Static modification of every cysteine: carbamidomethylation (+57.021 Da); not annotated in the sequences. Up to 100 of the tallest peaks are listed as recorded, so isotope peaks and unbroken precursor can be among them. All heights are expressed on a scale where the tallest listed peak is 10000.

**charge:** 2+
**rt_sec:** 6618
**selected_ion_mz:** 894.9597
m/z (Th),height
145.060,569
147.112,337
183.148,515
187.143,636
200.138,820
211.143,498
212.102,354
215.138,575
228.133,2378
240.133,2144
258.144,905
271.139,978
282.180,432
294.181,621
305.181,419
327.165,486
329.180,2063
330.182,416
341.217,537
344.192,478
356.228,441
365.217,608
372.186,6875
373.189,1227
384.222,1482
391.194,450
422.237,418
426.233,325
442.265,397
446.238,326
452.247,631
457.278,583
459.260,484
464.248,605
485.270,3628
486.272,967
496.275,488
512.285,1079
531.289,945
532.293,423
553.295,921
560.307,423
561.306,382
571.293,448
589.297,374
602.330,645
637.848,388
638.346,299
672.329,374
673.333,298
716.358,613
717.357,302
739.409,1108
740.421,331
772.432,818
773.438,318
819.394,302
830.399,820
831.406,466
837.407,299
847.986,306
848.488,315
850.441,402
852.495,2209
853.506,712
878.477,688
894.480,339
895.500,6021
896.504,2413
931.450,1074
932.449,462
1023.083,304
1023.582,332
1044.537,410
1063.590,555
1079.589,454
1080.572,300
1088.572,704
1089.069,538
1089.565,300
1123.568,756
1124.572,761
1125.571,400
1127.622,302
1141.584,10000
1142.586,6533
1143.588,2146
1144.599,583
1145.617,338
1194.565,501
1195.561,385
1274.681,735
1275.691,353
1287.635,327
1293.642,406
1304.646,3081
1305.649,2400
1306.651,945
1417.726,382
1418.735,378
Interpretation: [+43.0058]-TINLYPLTNYTFGTK 99%
Mods: carbamylation on the N-terminus
Error: -2.5 ppm
Bonds covered: 13 of 14
Observed mass: 1787.905 Da
Residues whose order the peaks leave open: G13-T14
Fragment matches: 145.060 is b1+, 147.112 is y1+, 183.148 is PL-CO internal, 187.143 is LT-CO internal, 200.138 is IN-CO internal, 211.143 is PL internal, 215.138 is LT internal, 228.133 is IN internal, 240.133 is b2-H2O+, 258.144 is b2+, 305.181 is y3+, 329.180 is LTN internal, 330.182 is LTN internal M+1, 341.217 is INL internal, 344.192 is a3+, 372.186 is b3+, 373.189 is b3+ M+1, 391.194 is NLY internal, 426.233 is PLTN internal, 452.247 is y4+, 457.278 is a4+, 485.270 is b4+, 486.272 is b4+ M+1, 553.295 is y5+, 571.293 is y10++, 589.297 is PLTNY internal, 716.358 is y6+, 717.357 is y6+ M+1, 830.399 is y7+, 831.406 is y7+ M+1, 931.450 is y8+, 932.449 is y8+ M+1, 1044.537 is y9+, 1123.568 is y10-H2O+, 1124.572 is y10-H2O+ M+1, 1125.571 is y10-H2O+ M+2, 1141.584 is y10+, 1142.586 is y10+ M+1, 1143.588 is y10+ M+2, 1144.599 is y10+ M+3, 1304.646 is y11+, 1305.649 is y11+ M+1, 1306.651 is y11+ M+2, 1417.726 is y12+, 1418.735 is y12+ M+1

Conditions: The sample under study is from Homo sapiens. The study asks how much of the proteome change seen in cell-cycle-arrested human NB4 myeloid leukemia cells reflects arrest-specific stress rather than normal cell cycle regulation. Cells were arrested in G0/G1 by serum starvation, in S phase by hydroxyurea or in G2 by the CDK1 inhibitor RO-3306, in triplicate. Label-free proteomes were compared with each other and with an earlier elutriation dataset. Conditions of this sample: strain: NB4; material: cells; medium: RPMI-1640; method: label-free nanoLC-MS/MS, Q Exactive, Top10 HCD. Proteolytic enzyme: trypsin. The data were collected using HCD fragmentation.